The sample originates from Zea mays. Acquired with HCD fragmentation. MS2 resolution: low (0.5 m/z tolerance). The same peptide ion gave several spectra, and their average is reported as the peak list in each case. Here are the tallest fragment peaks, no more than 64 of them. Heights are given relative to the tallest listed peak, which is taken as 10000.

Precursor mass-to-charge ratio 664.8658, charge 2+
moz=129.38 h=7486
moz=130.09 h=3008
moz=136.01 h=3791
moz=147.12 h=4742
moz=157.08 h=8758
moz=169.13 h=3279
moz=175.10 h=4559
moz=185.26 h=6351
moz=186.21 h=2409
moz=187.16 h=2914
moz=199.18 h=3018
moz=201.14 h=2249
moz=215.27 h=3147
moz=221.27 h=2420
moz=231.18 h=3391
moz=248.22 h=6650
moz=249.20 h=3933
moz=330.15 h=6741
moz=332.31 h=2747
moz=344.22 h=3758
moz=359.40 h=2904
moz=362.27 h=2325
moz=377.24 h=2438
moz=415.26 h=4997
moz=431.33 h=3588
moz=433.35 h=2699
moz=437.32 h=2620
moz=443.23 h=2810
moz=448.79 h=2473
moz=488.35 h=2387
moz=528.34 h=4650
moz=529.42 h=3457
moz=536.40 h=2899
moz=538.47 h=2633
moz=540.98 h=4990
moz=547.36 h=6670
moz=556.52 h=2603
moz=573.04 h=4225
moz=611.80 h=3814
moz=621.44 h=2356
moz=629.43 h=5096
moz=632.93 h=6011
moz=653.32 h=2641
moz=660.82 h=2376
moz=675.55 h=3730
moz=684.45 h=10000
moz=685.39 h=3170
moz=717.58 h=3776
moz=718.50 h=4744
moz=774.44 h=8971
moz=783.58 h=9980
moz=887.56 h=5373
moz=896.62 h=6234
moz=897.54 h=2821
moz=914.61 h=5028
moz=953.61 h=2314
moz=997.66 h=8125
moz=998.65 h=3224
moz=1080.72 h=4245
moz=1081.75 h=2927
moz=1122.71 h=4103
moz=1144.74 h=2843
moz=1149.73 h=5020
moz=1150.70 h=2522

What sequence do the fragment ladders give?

Given a precursor m/z of 664.8658 and a charge of 2+, the neutral mass equals 1327.717 Da.

In the y series, reading runs from the C-terminus and begins at water plus a proton (19.018):
y1 147.12: +128.10 = K/Q
y2 248.22: +101.10 = T
y3 377.24: +129.02 = E
y5 547.36: +170.12 = a gap that may be A + V, or G + L/I (this step gives no order)
y6 684.45: +137.09 = H
y7 783.58: +99.13 = V
y8 896.62: +113.04 = L/I
y9 997.66: +101.04 = T
y10 1144.74: +147.08 = maybe F, or M(+15.99)
Difference between MH+ and the last y ion: 183.98 = a gap that may be A + L/I, or P + S (this step gives no order)

The b ions, taken from the N-terminus, build up from a proton (1.007):
b2 185.26: +184.25 = a gap that may be A + L/I, or P + S (this step gives no order)
b3 332.31: +147.05 = maybe F, or M(+15.99)
b4 433.35: +101.04 = T

These singly charged ions give only part of the sequence: [184.25][147.05]TLVH[170.12]ET(K/Q). Leu and Ile weigh the same, so both are written L.

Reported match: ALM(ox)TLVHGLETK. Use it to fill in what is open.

The gap of 184.25 is AL, calculated 184.121.
The gap of 147.05 is M(ox), calculated 147.035.
The gap of 170.12 is GL, calculated 170.106.
Peptide mass: 1327.717 Da (calculated).

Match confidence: 99%
Peaks accounted for:
| m/z | ion |
|---|---|
| 684.45 | y6 |
| 783.58 | y7 |
| 157.08 | a2 |
| 997.66 | y9 |
| 547.36 | y5 |
| 248.22 | y2 |
| 185.26 | b2 |
| 896.62 | y8 |
| 629.43 | y11(2+) |
| 415.26 | b4-18 |
| 147.12 | y1 |
| 528.34 | b5-18 |
| 573.04 | y10(2+) |
| 998.65 | y9 iso1 |
| 685.39 | y6 iso1 |
| 1144.74 | y10 |
| 897.54 | y8 iso1 |
| 332.31 | b3 |
| 433.35 | b4 |
| 448.79 | y8(2+) |
| 377.24 | y3 |